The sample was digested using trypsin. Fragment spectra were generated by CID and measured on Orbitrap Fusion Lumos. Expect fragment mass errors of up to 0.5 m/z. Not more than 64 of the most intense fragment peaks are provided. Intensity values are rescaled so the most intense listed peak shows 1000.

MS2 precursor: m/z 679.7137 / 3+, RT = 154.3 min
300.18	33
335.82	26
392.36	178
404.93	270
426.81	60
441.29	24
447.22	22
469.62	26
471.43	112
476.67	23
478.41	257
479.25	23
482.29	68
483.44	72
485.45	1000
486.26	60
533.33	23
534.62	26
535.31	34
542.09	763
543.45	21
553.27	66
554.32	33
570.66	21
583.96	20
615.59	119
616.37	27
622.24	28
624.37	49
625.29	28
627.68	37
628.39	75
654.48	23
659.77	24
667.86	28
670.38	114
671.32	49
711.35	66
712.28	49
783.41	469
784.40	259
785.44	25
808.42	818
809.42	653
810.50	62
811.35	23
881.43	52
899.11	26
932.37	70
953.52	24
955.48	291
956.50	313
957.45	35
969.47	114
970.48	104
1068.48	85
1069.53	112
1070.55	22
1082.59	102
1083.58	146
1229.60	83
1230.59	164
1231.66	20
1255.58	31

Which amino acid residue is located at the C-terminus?
That is arginine (R).

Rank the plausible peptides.
[TMT6plex]-SPGAQLWLFPSAAGLHR (near certain)

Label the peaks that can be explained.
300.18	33 ?
335.82	26 ?
392.36	178 b6^2
404.93	270 y8^2
426.81	60 ?
441.29	24 ?
447.22	22 ?
469.62	26 ?
471.43	112 b3
476.67	23 ?
478.41	257 y9^2
479.25	23 ?
482.29	68 y4
483.44	72 ?
485.45	1000 b7^2
486.26	60 ?
533.33	23 ?
534.62	26 ?
535.31	34 ?
542.09	763 b8^2 or y15^3
543.45	21 ?
553.27	66 y5
554.32	33 ?
570.66	21 ?
583.96	20 ?
615.59	119 b9^2
616.37	27 ?
622.24	28 ?
624.37	49 y6
625.29	28 ?
627.68	37 ?
628.39	75 ?
654.48	23 ?
659.77	24 ?
667.86	28 ?
670.38	114 b5
671.32	49 b5 iso1
711.35	66 y7
712.28	49 ?
783.41	469 b6
784.40	259 b6 iso1
785.44	25 ?
808.42	818 y8
809.42	653 ?
810.50	62 ?
811.35	23 ?
881.43	52 ?
899.11	26 ?
932.37	70 ?
953.52	24 ?
955.48	291 y9
956.50	313 ?
957.45	35 ?
969.47	114 b7
970.48	104 ?
1068.48	85 y10
1069.53	112 ?
1070.55	22 ?
1082.59	102 b8
1083.58	146 ?
1229.60	83 b9
1230.59	164 ?
1231.66	20 ?
1255.58	31 ?

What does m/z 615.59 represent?
At m/z 615.59: b9^2, corresponding to the first 9 residues (SPGAQLWLF), charge 2+.

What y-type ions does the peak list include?
y4, y5, y6, y7, y8, y9 and y10.

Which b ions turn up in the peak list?
b3, b5, b6, b7, b8 and b9.